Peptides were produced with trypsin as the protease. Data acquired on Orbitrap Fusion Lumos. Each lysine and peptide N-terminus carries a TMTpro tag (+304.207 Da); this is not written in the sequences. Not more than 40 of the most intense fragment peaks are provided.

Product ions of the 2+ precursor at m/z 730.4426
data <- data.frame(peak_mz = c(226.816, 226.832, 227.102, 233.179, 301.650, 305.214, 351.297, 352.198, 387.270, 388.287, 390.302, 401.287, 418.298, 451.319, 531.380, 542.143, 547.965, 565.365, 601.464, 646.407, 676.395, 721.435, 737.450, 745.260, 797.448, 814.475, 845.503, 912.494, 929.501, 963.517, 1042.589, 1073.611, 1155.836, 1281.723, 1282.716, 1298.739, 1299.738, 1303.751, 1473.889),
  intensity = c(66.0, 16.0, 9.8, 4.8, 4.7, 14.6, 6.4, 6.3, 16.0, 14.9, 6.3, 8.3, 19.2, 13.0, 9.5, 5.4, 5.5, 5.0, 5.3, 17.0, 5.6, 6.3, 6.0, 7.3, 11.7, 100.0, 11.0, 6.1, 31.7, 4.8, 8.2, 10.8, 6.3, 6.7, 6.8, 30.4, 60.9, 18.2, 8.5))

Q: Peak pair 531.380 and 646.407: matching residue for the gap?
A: Measured gap 115.027 versus residue mass 115.027: a match to asparagine (N) with deamidation.

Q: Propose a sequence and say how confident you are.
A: LIN[+0.9840]QAVEIVR (99%)

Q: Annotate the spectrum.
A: 305.214: cleaved tag, 387.270: y3+, 390.302: a1+, 418.298: b1+, 531.380: b2+, 646.407: b3+, 721.435: p-H2O++, 797.448: y7-NH3+, 814.475: y7+, 845.503: b5+, 929.501: y8+, 1042.589: y9+, 1073.611: b7+

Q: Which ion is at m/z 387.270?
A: m/z 387.270 = y3+; the last 3 residues (IVR), charge 1+.

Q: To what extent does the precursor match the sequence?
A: Calc. m/z 730.4438, error -1.7 ppm.

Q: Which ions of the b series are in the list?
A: b1, b2, b3, b5 and b7.